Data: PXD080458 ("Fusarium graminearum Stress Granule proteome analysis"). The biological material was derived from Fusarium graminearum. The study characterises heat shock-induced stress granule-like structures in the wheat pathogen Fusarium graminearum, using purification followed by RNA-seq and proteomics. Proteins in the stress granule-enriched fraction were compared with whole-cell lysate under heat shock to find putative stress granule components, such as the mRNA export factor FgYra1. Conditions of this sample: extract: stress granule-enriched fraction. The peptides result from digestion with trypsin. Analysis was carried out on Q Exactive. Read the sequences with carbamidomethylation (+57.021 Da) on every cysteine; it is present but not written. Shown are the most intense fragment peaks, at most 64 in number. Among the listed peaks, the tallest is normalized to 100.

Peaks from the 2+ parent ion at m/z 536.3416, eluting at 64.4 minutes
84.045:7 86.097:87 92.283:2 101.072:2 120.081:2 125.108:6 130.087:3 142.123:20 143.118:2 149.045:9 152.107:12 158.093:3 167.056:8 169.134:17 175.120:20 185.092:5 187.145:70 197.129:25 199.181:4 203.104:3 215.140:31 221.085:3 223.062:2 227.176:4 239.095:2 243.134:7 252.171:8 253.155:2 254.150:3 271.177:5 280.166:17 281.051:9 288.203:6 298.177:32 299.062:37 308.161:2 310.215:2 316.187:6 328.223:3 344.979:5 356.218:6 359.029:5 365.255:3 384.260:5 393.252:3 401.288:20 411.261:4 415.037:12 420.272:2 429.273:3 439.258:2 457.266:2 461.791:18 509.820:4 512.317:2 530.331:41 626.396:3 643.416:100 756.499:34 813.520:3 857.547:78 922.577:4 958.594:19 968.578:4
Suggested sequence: LTTILELLR
Match confidence: secure
Not ruled out: none in contention
PTMs: none
Elemental formula: C49H90N12O14
Theoretical neutral mass: 1070.6699 Da
Matched intensity: 73%
Bond coverage: 8 of 8
Species: Gibberella zeae
Fragment matches: 84.045 = imm E-18; 86.097 = imm L/I; 158.093 = y1-17; 175.120 = y1; 185.092 = TT-18 internal; 187.145 = a2; 197.129 = b2-18; 199.181 = IL-28 internal; 203.104 = TT internal; 215.140 = b2; 227.176 = IL internal; 243.134 = LE internal; 271.177 = y2-17; 288.203 = y2; 298.177 = b3-18; 310.215 = TIL-18 internal; 316.187 = b3; 328.223 = TIL internal; 356.218 = ILE internal; 384.260 = y3-17; 401.288 = y3; 411.261 = b4-18; 420.272 = y7-18(2+); 429.273 = b4; 457.266 = TILE internal; 512.317 = y4-18; 530.331 = y4; 643.416 = y5; 756.499 = y6; 857.547 = y7; 958.594 = y8